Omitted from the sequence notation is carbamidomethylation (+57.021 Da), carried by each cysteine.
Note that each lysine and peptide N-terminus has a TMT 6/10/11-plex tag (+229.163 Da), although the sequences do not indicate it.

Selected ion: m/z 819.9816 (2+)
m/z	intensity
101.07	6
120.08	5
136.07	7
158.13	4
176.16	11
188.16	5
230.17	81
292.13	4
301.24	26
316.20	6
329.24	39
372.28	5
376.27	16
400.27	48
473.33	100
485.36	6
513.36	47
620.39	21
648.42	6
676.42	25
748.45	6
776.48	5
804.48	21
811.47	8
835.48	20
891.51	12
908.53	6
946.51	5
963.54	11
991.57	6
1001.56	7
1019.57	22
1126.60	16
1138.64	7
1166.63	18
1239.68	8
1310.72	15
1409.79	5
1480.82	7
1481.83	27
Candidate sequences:
#1 VALYQSQFPK (firm, 99%)
Chemical formula: C72[13C]8H125N15[15N]2O19
Monoisotopic mass: 1637.9547 Da
Precursor error: -3.7 ppm
Explained intensity: 90%
Bonds covered: 9 of 9
Protein's organism: Nematostella vectensis
Observed mass: 1637.949 Da
Order not shown by the fragments: none
Ion assignments:
101.07	6	imm(Q)
120.08	5	imm(F)
136.07	7	imm(Y)
158.13	4	?
176.16	11	?
188.16	5	?
230.17	81	cleaved tag
292.13	4	internal YQ
301.24	26	a1
316.20	6	?
329.24	39	b1
372.28	5	a2
376.27	16	y1
400.27	48	b2
473.33	100	y2
485.36	6	a3
513.36	47	b3
620.39	21	y3
648.42	6	a4
676.42	25	b4
748.45	6	y4
776.48	5	a5
804.48	21	b5
811.47	8	precursor-NH3^2
835.48	20	y5
891.51	12	b6
908.53	6	?
946.51	5	y6-NH3
963.54	11	y6
991.57	6	a7
1001.56	7	b7-H2O
1019.57	22	b7
1126.60	16	y7
1138.64	7	a8
1166.63	18	b8
1239.68	8	y8
1310.72	15	y9
1409.79	5	?
1480.82	7	?
1481.83	27	?

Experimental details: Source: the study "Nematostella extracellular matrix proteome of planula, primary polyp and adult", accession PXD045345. Sampled organism(s): Nematostella vectensis. Experimental condition: material: decellularized mesoglea (extracellular matrix). Digest: trypsin. Spectra were acquired on Q Exactive.